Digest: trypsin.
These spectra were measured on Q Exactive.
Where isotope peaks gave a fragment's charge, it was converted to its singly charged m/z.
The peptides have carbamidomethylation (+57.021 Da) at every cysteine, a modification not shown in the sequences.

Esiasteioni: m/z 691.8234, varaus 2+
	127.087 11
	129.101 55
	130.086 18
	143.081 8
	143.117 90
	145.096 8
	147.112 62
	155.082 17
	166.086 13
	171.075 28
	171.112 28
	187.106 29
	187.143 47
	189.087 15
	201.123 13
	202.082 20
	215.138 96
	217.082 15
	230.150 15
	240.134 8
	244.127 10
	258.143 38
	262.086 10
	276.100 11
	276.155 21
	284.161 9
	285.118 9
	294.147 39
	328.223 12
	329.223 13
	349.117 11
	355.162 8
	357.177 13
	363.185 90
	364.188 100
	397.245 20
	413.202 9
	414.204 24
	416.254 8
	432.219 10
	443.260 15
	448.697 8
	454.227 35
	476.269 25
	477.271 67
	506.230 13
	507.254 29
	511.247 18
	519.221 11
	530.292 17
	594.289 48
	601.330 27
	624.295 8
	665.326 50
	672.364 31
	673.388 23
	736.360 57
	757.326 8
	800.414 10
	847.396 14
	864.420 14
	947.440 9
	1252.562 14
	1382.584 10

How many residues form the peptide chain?
Residues: 14.

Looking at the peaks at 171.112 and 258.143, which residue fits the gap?
The gap is 87.031, which matches serine (S), residue mass 87.032.

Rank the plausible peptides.
GISNM[+15.9949]QAASGGVM[+15.9949]K 99%

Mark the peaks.
129.101 is y1-H2O; 130.086 is y1-NH3; 143.117 is a2; 147.112 is y1; 171.112 is b2; 202.082 is internal-SGG; 230.150 is a3; 240.134 is b3-H2O; 258.143 is b3; 294.147 is y2; 349.117 is internal-SNM[+15.9949]; 355.162 is b4-NH3; 443.260 is y5-CH4SO; 506.230 is y10++; 507.254 is y5; 519.221 is b5; 530.292 is y6-CH4SO; 594.289 is y6; 601.330 is y7-CH4SO; 665.326 is y7; 672.364 is y8-CH4SO; 736.360 is y8; 847.396 is y9-NH3; 864.420 is y9